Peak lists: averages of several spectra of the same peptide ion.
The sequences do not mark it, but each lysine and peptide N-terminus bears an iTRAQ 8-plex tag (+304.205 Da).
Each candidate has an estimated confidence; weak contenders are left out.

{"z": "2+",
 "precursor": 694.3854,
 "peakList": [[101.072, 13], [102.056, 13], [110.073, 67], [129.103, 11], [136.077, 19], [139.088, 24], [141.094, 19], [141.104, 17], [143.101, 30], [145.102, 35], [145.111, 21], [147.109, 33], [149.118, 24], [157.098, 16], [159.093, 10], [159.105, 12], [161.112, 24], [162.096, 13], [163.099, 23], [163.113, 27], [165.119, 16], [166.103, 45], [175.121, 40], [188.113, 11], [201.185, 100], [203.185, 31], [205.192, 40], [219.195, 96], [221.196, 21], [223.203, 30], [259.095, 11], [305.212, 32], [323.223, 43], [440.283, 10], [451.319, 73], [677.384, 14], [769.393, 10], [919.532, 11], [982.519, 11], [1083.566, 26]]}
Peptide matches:
  TGTFNQFIR [0.90]
Calculated monoisotopic mass: 1386.7563 Da | Explained intensity: 12% | Bonds covered: 3 of 8 | Protein: Lipophilic envelope-spanning tunnel protein B (letB, P76272) | Location: 827-835 | Stretches of unproven order: G2-F4, N5-I8
Annotation:
mz,ion
175.121,y1
677.384,y5
982.519,y8
1083.566,b7-NH3
101.072,imm(Q)
305.212,tag ion

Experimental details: organism=Escherichia coli. Fragmentation by HCD.